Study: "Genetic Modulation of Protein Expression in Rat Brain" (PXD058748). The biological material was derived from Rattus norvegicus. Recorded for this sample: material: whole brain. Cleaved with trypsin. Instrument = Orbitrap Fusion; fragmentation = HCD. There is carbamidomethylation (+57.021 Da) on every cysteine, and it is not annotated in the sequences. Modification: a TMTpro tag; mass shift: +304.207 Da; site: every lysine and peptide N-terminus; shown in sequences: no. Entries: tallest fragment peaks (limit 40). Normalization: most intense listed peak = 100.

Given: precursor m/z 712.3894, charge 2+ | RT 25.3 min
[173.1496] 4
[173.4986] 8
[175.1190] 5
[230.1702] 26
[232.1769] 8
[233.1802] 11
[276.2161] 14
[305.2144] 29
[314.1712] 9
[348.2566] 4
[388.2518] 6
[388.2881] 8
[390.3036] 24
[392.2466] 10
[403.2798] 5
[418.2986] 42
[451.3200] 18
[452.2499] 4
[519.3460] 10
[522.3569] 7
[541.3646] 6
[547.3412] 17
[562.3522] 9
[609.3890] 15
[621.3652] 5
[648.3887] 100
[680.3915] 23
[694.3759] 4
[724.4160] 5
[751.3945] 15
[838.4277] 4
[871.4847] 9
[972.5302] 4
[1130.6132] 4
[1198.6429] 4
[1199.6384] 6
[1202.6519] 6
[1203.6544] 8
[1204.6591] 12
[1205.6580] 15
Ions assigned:
305.2144 tag ion
451.3200 y1+
452.2499 b1+
522.3569 y2+
609.3890 y3+
680.3915 precursor-CH4SO++
724.4160 y4+
751.3945 b4-CH4SO+
838.4277 b5-CH4SO+
871.4847 y5+
972.5302 y6+
Likeliest peptide: M[Oxidation]TFDSAK (probable)
Modifications: oxidation on M1
Molecular formula: C50[13C]14H104N10[15N]4O19S
Error: -2.2 ppm
Bond coverage: 6 of 6
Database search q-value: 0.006